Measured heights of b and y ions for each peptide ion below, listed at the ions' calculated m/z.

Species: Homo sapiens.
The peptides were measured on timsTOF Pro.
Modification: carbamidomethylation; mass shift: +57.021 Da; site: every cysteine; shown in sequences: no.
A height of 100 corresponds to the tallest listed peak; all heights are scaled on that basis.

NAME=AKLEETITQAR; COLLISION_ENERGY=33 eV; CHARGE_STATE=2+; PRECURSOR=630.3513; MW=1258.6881
M/Z & RA & ion \\
313.223 & 67 & b3 \\
475.262 & 100 & y4 \\
672.356 & 84 & b6 \\
689.394 & 78 & y6 \\
818.437 & 90 & y7 \\
886.488 & 34 & b8 \\
947.479 & 43 & y8 \\
1060.563 & 82 & y9 \\

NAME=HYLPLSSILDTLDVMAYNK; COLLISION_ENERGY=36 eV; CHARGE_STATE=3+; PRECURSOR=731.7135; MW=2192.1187
M/Z & RA & ion \\
261.156 & 48 & y2 \\
301.130 & 52 & b2 \\
414.214 & 60 & b3 \\
424.219 & 42 & y3 \\
456.253 & 64 & b8 2+ \\
495.256 & 57 & y4 \\
511.266 & 100 & b4 \\
512.795 & 51 & b9 2+ \\
620.832 & 55 & b11 2+ \\
624.350 & 91 & b5 \\
626.297 & 66 & y5 \\
677.374 & 37 & b12 2+ \\
711.382 & 76 & b6 \\
725.365 & 70 & y6 \\
784.422 & 39 & b14 2+ \\
798.414 & 81 & b7 \\
840.392 & 66 & y7 \\
911.499 & 29 & b8 \\
953.476 & 43 & y8 \\
1024.583 & 55 & b9 \\
1054.524 & 58 & y9 \\
1139.609 & 38 & b10 \\
1169.551 & 21 & y10 \\
1240.657 & 17 & b11 \\
1282.635 & 47 & y11 \\

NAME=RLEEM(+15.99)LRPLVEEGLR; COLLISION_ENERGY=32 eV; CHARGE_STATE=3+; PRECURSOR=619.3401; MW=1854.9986
M/Z & RA & ion \\
345.224 & 71 & y3 \\
399.235 & 100 & b3 \\
528.278 & 45 & b4 \\
591.354 & 83 & y10 2+ \\
675.313 & 28 & b5 \\
702.378 & 44 & y6 \\
729.393 & 75 & y12 2+ \\
756.398 & 42 & b12 2+ \\
850.456 & 48 & y14 2+ \\
912.515 & 46 & y8 \\
1068.616 & 56 & y9 \\

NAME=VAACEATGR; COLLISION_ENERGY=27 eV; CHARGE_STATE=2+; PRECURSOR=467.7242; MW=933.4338
M/Z & RA & ion \\
404.225 & 34 & y4 \\
533.268 & 37 & y5 \\
693.298 & 53 & y6 \\
764.336 & 100 & y7 \\
835.373 & 34 & y8 \\

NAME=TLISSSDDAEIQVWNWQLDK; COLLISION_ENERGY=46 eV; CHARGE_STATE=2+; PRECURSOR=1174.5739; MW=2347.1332
M/Z & RA & ion \\
375.224 & 100 & y3 \\
415.255 & 50 & b4 \\
704.346 & 36 & b7 \\
803.405 & 31 & y6 \\
989.484 & 33 & y7 \\
1019.453 & 65 & b10 \\
1088.552 & 63 & y8 \\
1216.611 & 69 & y9 \\
1458.738 & 52 & y11 \\
1545.743 & 7 & b14 \\

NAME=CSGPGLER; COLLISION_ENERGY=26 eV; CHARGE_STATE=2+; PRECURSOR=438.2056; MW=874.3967
M/Z & RA & ion \\
248.070 & 29 & b2 \\
304.162 & 25 & y2 \\
305.091 & 29 & b3 \\
474.267 & 50 & y4 \\
571.320 & 90 & y5 \\
572.250 & 32 & b6 \\
628.341 & 100 & y6 \\
715.373 & 90 & y7 \\

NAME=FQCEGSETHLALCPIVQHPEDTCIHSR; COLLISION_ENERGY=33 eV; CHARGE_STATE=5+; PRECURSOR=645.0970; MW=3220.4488
M/Z & RA & ion \\
276.134 & 24 & b2 \\
336.666 & 28 & y5 2+ \\
387.190 & 25 & y6 2+ \\
399.210 & 14 & y3 \\
436.165 & 21 & b3 \\
512.294 & 23 & y4 \\
557.751 & 22 & y9 2+ \\
626.280 & 31 & y10 2+ \\
672.325 & 13 & y5 \\
739.844 & 27 & y12 2+ \\
773.372 & 17 & y6 \\
796.386 & 31 & y13 2+ \\
844.912 & 100 & y14 2+ \\
888.399 & 27 & y7 \\
924.928 & 26 & y15 2+ \\
981.470 & 27 & y16 2+ \\
1016.988 & 30 & y17 2+ \\
1017.442 & 19 & y8 \\
1073.530 & 24 & y18 2+ \\
1114.495 & 10 & y9 \\
1251.553 & 16 & y10 \\
1379.612 & 7 & y11 \\